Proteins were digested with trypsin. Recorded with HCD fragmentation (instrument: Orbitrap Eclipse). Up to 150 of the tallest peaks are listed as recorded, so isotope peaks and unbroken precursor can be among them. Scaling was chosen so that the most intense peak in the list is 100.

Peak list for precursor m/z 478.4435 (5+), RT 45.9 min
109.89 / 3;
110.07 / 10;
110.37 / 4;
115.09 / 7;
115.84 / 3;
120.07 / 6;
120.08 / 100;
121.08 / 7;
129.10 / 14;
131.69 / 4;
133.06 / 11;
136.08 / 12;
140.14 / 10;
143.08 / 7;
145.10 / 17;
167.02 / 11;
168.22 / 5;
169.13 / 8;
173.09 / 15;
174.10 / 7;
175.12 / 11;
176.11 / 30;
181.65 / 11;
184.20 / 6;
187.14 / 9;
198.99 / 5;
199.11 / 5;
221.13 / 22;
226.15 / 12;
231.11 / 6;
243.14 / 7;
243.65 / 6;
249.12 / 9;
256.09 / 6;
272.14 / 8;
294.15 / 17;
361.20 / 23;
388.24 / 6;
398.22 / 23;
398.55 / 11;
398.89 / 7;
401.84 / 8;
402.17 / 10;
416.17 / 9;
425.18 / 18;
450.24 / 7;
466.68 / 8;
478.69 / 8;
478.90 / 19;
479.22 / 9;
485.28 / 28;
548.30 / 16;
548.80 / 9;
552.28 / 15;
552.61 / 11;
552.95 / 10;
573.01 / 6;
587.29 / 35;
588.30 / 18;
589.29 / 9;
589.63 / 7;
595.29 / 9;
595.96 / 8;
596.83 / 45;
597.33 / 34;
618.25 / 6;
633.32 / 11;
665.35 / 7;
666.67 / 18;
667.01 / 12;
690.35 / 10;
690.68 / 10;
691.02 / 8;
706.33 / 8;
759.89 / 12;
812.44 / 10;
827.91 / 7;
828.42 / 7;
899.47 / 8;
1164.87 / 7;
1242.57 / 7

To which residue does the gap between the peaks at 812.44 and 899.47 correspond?
The gap is 87.03, which matches serine (S), residue mass 87.03.

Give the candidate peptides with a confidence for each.
FTAATLEHGMHPPVSPKPEWR, probability 0.99

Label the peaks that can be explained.
imm. F (120.08), y10 2+ (596.83), y4 (587.29), y10 2+ isotope (597.33), y2 (361.20), y10 3+ (398.22), a2 (221.13), y17 3+ (666.67), y4 isotope (588.30), y4 2+ (294.15), int(TA-CO) (145.10), y9 2+ (548.30), int(TA) (173.09), y14 3+ (552.28), y17 3+ isotope (667.01), int(PK) (226.15), y14 3+ isotope (552.61), y1 (175.12), y10 3+ isotope (398.55), y18 3+ (690.35), imm. H (110.07), y14 3+ 2nd isotope (552.95), y6 (812.44), y18 3+ isotope (690.68), y15 3+ (595.29), b2 (249.12), y9 2+ isotope (548.80), y18 3+ 2nd isotope (691.02), y7 (899.47), imm. F isotope (121.08), y14 2+ (827.91), y11 2+ (665.35), int(AA-CO) (115.09), int(AA) (143.08), y10 3+ 2nd isotope (398.89), y7 2+ (450.24), b2-H2O (231.11)